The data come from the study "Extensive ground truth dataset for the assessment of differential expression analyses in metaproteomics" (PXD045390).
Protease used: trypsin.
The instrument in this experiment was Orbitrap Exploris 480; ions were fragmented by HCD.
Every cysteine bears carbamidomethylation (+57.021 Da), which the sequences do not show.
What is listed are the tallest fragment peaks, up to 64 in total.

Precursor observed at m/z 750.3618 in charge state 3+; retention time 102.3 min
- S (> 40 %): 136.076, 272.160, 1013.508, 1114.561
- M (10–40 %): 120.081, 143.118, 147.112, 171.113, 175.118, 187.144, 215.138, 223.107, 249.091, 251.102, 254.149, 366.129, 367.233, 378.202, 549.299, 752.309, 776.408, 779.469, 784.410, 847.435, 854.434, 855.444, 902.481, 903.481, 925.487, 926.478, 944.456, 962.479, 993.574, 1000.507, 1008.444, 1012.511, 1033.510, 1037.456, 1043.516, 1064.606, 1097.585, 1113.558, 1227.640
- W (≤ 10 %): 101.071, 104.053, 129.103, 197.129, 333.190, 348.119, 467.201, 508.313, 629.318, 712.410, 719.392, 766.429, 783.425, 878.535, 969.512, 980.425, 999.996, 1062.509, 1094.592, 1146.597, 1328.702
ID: YSDVQLEHMLADAGGM[+15.9949]QLVR
Probability correct: 99%
Could also be: nothing close
Modified residues: oxidation on M16 | Chemical formula: C95H153N27O32S2 | Mass error: +0.9 ppm | Share of listed intensity explained: 30% | Backbone bonds with an ion: 10 of 19 | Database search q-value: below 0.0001 | Neutral mass: 2248.064 Da | Residues whose order the peaks leave open: V4-M9, G15-V19
Interpreted peaks: 101.071 = Q immonium; 104.053 = M immonium; 136.076 = Y immonium; 175.118 = y1; 223.107 = a2; 251.102 = b2; 348.119 = b3-H2O; 366.129 = b3; 712.410 = y7-CH4SO; 719.392 = y6; 776.408 = y7; 847.435 = y8; 944.456 = y9-H2O; 962.479 = y9; 969.512 = y10-CH4SO; 999.996 = y18²⁺; 1033.510 = y10; 1043.516 = y19²⁺; 1146.597 = y11
Another precursor seems to contribute: ANSGHPGMPMGM[+15.9949]ADVATVLFTK, 3+, precursor 750.02. Ions: 147.112 = y1; 467.201 = b5; 508.313 = y4; 779.469 = y7; 878.535 = y8